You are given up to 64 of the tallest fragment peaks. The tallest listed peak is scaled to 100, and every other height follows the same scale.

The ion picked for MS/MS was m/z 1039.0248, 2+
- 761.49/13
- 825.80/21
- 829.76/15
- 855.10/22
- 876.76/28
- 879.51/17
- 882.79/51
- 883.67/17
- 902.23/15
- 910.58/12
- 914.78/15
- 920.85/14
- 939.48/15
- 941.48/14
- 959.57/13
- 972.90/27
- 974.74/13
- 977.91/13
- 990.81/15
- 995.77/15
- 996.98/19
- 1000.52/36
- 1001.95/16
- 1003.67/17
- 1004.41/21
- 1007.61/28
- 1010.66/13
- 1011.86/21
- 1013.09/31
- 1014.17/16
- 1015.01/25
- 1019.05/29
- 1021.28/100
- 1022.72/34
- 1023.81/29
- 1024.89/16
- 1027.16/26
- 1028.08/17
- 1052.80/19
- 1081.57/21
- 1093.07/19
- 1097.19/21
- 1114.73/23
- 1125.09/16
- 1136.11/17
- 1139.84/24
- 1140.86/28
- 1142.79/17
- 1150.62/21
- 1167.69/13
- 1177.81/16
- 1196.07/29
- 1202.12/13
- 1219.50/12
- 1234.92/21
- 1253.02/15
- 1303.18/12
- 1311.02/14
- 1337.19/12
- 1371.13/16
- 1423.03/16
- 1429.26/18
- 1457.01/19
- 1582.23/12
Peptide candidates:
#1 DSFLSAFGISGLGPNYYLR | strong, 90%
Modified residues: none; Explained intensity: 21%; Bonds covered: 5 of 18; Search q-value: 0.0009; Measured neutral mass: 2076.035 Da; Order not shown by the fragments: D1-A6, F7-I9, G13-R19
Interpreted peaks:
825.80 → y6 or b8
882.79 → y7
883.67 → y7 isotope
920.85 → b9-H2O
977.91 → y8-H2O
995.77 → y8
1052.80 → y9
1139.84 → y10
1177.81 → b12-H2O
1196.07 → b12
1234.92 → b13-H2O or y11-H2O
1253.02 → y11 or b13
1457.01 → y13

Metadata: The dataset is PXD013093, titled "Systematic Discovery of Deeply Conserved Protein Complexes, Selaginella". The material is from Selaginella moellendorffii. Co-fractionation mass spectrometry of a native protein extract from the spike moss Selaginella moellendorffii to discover conserved protein complexes. One extract from green tissue was separated by size exclusion chromatography and by a triple-column ion exchange series, and each fraction was analysed by LC-MS/MS. Sample details: run type: fraction series; material: green tissue; extract: native protein extract, size exclusion chromatography; fraction: SEC fraction 04. Enzyme: trypsin. The mass spectrometer used for acquisition was Orbitrap Fusion Lumos. The fragment scans are low resolution (about ±0.5 m/z).